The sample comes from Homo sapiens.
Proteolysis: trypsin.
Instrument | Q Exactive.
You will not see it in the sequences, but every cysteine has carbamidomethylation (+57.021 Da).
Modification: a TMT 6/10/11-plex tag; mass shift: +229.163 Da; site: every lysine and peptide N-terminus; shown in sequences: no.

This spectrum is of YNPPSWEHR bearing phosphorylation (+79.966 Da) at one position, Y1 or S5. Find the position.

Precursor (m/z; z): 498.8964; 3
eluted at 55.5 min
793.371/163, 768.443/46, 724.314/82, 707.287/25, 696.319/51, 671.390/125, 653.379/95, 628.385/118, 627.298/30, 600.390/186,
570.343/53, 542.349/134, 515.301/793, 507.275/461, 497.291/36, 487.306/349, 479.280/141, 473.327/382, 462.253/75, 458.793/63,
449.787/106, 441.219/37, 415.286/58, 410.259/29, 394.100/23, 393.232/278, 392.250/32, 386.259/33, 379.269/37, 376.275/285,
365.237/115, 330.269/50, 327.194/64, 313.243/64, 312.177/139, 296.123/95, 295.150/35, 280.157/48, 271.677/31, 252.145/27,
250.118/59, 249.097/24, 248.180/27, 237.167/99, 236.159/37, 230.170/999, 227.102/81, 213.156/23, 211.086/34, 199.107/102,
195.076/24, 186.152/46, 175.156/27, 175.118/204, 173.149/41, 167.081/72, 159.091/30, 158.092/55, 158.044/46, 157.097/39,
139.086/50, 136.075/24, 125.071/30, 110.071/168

b1+ at 393.232 and b2+ at 507.275 will fit S5 but will not fit Y1. YNPPS(+79.97)WEHR, with S5 as the site.

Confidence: 99%
Annotated peaks: y1+ at 175.118 | y2+ at 312.177 | y3+ at 441.219 | y4+ at 627.298 | b1+ at 393.232 | b2+ at 507.275 | y1-NH3+ at 158.092 | y2-NH3+ at 295.150 | y5-H3PO4+ at 696.319 | y6-H3PO4+ at 793.371 | a1+ at 365.237 | a2+ at 479.280 | Imm-H at 110.071 | Imm-Y at 136.075 | Imm-W at 159.091 | cleaved tag at 230.170